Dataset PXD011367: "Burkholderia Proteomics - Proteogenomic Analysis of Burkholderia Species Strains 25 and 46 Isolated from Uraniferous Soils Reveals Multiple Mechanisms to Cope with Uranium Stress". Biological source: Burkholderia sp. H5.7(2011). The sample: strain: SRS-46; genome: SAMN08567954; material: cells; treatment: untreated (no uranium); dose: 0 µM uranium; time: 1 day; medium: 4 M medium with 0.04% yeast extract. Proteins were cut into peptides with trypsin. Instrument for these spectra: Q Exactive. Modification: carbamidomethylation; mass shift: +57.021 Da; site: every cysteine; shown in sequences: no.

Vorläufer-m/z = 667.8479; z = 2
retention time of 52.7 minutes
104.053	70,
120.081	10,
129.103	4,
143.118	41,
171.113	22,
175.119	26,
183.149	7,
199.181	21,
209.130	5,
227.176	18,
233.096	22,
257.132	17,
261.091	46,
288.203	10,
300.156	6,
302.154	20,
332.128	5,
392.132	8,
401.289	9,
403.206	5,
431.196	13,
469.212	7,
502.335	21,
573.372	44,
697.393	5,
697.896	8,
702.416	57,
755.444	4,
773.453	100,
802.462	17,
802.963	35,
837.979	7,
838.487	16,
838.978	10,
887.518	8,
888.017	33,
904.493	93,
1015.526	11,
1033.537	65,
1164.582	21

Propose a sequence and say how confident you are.
GLMEMAEATILR
Reliability: 99%
Other contenders: none found

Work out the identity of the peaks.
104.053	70 imm(M),
120.081	10 ?,
129.103	4 ?,
143.118	41 a2,
171.113	22 b2,
175.119	26 y1,
183.149	7 ?,
199.181	21 int. IL-CO,
209.130	5 ?,
227.176	18 int. IL,
233.096	22 int. ME-CO,
257.132	17 ?,
261.091	46 int. ME,
288.203	10 y2,
300.156	6 ?,
302.154	20 b3,
332.128	5 int. EMA,
392.132	8 int. MEM,
401.289	9 y3,
403.206	5 ?,
431.196	13 b4,
469.212	7 ?,
502.335	21 y4,
573.372	44 y5,
697.393	5 ?,
697.896	8 ?,
702.416	57 y6,
755.444	4 y7-H2O,
773.453	100 y7,
802.462	17 ?,
802.963	35 ?,
837.979	7 ?,
838.487	16 ?,
838.978	10 ?,
887.518	8 ?,
888.017	33 ?,
904.493	93 y8,
1015.526	11 y9-H2O,
1033.537	65 y9,
1164.582	21 y10

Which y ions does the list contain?
y1, y2, y3, y4, y5, y6, y7, y8, y9 and y10.

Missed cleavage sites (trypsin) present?
Zero.

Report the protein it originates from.
Orotate phosphoribosyltransferase (pyrE, A0AAW3MJF9, Burkholderia ubonensis), residues 57 to 68.

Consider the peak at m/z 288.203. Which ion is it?
You are looking at y2 at m/z 288.203, which corresponds to the last 2 residues (LR), charge 1+.